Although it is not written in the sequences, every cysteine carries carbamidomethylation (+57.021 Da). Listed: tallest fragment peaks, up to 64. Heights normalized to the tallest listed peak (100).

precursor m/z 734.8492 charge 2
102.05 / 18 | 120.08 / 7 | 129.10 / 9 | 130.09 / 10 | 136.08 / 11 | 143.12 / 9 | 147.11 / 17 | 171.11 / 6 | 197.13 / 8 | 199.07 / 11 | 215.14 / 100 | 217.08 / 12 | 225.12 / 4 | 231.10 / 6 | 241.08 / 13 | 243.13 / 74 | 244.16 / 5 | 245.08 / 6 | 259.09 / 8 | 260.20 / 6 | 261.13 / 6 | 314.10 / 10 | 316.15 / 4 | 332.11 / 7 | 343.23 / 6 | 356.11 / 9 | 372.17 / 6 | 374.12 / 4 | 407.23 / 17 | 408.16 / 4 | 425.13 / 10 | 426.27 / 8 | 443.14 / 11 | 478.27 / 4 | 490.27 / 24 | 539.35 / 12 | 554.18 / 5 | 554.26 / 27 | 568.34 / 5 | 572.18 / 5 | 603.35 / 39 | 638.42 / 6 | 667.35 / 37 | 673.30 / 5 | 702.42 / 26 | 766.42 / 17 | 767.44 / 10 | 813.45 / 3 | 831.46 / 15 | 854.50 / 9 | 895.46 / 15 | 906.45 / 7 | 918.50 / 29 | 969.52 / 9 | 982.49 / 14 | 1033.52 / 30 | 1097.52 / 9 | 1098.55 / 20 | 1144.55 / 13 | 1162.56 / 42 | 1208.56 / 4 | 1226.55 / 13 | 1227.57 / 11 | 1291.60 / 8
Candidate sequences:
- IEEDSEVLM[+15.9949]M[+15.9949]IK (firm)
Formula: C61H105N13O24S2 | Monoisotopic mass: 1467.6837 Da | Error: +0.1 ppm | Explained intensity: 78% | Bonds covered: 10 of 11 | Source protein: Protein CutA (CUTA, O60888) | Organism: Homo sapiens
Matched peaks:
  102.05 immonium E
  129.10 y1-H2O
  130.09 y1-NH3
  147.11 y1
  199.07 int SE-H2O
  215.14 a2
  217.08 int SE
  225.12 b2-H2O
  231.10 int EE-CO
  241.08 int EE-H2O
  243.13 b2
  245.08 int ED
  259.09 int EE
  260.20 y2
  261.13 int LM[+15.9949]
  314.10 int EDS-H2O
  316.15 int SEV
  332.11 int EDS
  343.23 y3-CH4SO
  356.11 int EED-H2O
  372.17 b3
  374.12 int EED
  407.23 y3
  408.16 int LM[+15.9949]M[+15.9949]
  490.27 y4-CH4SO
  554.26 y4
  603.35 y5-CH4SO
  667.35 y5
  702.42 y6-CH4SO
  766.42 y6
  831.46 y7-CH4SO
  895.46 y7
  918.50 y8-CH4SO
  982.49 y8
  1033.52 y9-CH4SO
  1097.52 y9
  1162.56 y10-CH4SO
  1208.56 y10-H2O
  1226.55 y10
  1291.60 y11-CH4SO

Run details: The biological source of the sample is Homo sapiens. Affinity-based chemoproteomics was used to find protein targets of the G9a/GLP inhibitor UNC0638 and its inactive control UNC0737. A biotinylated UNC0638 analogue on streptavidin beads enriched binders from MCF7 or PBMC lysates pre-incubated with DMSO, UNC0638 or UNC0737 as competitors. Sample details: strain: peripheral blood mononuclear cells; material: whole cell lysate; extract: affinity pull-down on immobilised UNC0965 (biotinylated UNC0638). The proteins underwent trypsin digestion. Source instrument: Q Exactive. Where isotope peaks gave a fragment's charge, it was converted to its singly charged m/z.